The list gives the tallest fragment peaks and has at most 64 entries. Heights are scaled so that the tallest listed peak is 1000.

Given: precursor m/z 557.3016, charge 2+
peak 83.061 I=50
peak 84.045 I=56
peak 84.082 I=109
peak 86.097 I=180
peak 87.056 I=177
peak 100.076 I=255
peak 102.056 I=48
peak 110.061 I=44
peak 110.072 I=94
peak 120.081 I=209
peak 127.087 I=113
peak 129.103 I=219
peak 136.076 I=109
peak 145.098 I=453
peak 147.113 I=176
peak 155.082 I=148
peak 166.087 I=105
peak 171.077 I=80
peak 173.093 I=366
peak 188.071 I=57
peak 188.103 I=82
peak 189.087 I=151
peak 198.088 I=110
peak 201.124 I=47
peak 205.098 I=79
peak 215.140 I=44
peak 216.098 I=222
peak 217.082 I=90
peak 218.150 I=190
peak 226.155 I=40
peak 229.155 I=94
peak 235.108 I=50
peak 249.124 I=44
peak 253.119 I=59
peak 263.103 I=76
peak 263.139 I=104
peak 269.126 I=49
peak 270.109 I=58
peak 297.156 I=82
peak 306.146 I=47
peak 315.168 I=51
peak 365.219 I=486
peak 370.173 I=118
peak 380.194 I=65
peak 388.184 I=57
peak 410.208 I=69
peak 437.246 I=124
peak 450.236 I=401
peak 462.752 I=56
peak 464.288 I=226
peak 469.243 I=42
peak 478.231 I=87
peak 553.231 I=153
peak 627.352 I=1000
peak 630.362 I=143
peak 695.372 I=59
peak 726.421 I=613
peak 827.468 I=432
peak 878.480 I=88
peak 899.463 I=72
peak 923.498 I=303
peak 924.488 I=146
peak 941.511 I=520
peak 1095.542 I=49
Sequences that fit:
- ATNTVYVFAK: 99%
Molecular formula: C52H80N12O15; Calculated monoisotopic mass: 1112.5866 Da; Error: +1.8 ppm; Backbone bonds with an ion: 8 of 9; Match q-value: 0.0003; Protein: DNA-directed RNA polymerase II subunit RPB2 (POLR2B, P30876); Location: 201-210; Protein's organism: Homo sapiens
Peaks accounted for: imm. K-NH3 (84.082) | imm. N (87.056) | imm. F (120.081) | y1-H2O (129.103) | imm. Y (136.076) | a2 (145.098) | y1 (147.113) | b2-H2O (155.082) | b2 (173.093) | internal TN-CO (188.103) | internal TN-H2O (198.088) | y2-NH3 (201.124) | internal TN (216.098) | y2 (218.150) | internal VY (263.139) | b3-H2O (269.126) | b3-NH3 (270.109) | internal NTV-H2O (297.156) | internal NTV (315.168) | y3 (365.219) | b4-H2O (370.173) | b4 (388.184) | internal YVF (410.208) | y4 (464.288) | b5-H2O (469.243) | internal NTVY (478.231) | y5 (627.352) | y6 (726.421) | y7 (827.468) | y8-H2O (923.498) | y8-NH3 (924.488) | y8 (941.511)

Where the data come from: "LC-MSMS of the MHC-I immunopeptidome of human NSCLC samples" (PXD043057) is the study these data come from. The analysed material came from Homo sapiens. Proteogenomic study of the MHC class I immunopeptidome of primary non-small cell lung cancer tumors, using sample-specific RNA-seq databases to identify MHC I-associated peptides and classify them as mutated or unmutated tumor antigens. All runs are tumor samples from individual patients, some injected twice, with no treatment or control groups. Experimental condition: material: lung tumor tissue; clinical group: non-small cell lung carcinoma; extract: MHC class I immunoprecipitation (W6/32), eluted peptides. A protease was not used on the sample before the peptides were measured. Spectra from orbitrap.